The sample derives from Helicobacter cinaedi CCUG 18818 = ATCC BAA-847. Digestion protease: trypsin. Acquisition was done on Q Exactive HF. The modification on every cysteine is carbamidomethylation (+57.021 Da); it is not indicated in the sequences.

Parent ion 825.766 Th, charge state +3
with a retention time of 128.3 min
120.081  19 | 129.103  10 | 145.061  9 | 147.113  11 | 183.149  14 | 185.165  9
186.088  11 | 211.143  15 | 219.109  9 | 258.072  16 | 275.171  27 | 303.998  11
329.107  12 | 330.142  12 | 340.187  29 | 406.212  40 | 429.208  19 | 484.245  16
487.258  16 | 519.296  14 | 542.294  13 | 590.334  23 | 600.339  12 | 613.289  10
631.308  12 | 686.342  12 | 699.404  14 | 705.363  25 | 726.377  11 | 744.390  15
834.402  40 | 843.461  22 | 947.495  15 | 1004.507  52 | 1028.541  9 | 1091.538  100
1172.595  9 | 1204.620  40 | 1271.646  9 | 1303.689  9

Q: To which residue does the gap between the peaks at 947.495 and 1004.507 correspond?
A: A gap of 57.012 fits glycine (G), residue mass 57.021.

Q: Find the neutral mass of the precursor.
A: 2474.276 Da [(m/z − 1.00728) × 3].

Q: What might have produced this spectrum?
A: GSPLEFLVGSGQVISGLEDALMGAK
Assignment confidence: high, 99%
Also possible: none close

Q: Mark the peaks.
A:
120.081: immonium F
129.103: y1-H2O+
145.061: b2+
147.113: y1+
183.149: internal-PL-CO
186.088: internal-GQ
211.143: internal-PL
275.171: y3+
330.142: internal-GSGQ
340.187: internal-PLE
406.212: y4+
484.245: b5+
487.258: internal-PLEF
519.296: y5+
590.334: y6+
600.339: internal-PLEFL
631.308: b6+
699.404: internal-PLEFLV
705.363: y7+
726.377: b7-H2O+
744.390: b7+
834.402: y8+
843.461: b8+
947.495: y9+
1004.507: y10+
1091.538: y11+
1172.595: b12+
1204.620: y12+
1303.689: y13+

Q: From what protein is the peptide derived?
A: Peptidyl-prolyl cis-trans isomerase (slyD, A0AAI8MMQ7), residues 29 to 53.

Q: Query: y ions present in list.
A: y1, y3, y4, y5, y6, y7, y8, y9, y10, y11, y12 and y13.